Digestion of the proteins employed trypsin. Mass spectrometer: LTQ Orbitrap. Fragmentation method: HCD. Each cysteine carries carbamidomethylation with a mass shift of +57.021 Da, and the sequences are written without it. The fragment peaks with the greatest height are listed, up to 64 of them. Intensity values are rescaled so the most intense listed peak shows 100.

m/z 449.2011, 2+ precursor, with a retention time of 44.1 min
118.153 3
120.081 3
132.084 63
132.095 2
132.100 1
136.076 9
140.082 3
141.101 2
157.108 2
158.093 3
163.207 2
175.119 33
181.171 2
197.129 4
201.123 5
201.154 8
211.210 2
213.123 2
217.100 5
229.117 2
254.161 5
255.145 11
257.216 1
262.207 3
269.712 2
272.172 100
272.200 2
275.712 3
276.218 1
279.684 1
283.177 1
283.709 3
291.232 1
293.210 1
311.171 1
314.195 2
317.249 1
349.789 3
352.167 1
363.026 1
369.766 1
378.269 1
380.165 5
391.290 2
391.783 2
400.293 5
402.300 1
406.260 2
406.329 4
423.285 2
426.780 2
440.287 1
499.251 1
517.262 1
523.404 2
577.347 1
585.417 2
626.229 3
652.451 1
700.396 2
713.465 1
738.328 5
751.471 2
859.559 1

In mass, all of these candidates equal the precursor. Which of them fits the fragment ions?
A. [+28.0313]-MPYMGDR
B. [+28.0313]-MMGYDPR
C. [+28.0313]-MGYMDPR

(C)

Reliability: fairly high
Annotation: 132.084: a1; 136.076: Imm-Y; 157.108: y1-H2O; 158.093: y1-NH3; 175.119: y1; 217.100: b2; 254.161: y2-H2O; 255.145: y2-NH3; 272.172: y2; 352.167: a3; 380.165: b3; 626.229: b5; 738.328: y6